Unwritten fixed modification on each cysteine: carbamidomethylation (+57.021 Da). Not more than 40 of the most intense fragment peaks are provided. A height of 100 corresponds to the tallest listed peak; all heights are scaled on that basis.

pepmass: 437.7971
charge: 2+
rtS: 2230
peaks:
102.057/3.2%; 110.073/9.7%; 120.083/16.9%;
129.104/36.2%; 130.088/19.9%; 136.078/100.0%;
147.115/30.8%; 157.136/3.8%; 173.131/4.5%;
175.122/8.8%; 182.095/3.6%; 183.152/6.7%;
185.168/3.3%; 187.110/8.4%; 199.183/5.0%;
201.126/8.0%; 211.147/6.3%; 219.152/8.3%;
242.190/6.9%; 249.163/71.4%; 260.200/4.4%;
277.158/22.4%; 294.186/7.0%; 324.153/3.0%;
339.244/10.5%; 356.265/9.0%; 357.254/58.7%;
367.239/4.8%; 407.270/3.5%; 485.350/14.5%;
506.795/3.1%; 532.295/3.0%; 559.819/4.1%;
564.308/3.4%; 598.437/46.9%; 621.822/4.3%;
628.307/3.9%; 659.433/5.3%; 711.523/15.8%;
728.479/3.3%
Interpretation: YLLKPIK
Certainty: confident
Modifications: none; Chemical formula: C44H75N9O9; Calculated monoisotopic mass: 873.5688 Da; Precursor error: +12.4 ppm; Bonds covered: 6 of 6; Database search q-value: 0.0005; Protein: LytTR family DNA-binding domain-containing protein (RAK27_00810, A0AAW9K1C9); Neutral mass: 873.580 Da; Residues the ladder does not order: none
Marked peaks: 129.104 is y1-H2O; 130.088 is y1-NH3; 136.078 is imm. Y; 147.115 is y1; 183.152 is int PI-CO; 211.147 is int PI; 242.190 is y2-H2O; 249.163 is a2; 260.200 is y2; 277.158 is b2; 339.244 is y3-H2O; 356.265 is y6²⁺; 357.254 is y3; 485.350 is y4; 598.437 is y5; 711.523 is y6; 728.479 is b6

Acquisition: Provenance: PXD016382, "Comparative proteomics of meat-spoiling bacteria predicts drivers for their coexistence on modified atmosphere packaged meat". Proteolytic enzyme: trypsin. Spectra were acquired by HCD fragmentation; the instrument was Q Exactive HF-X.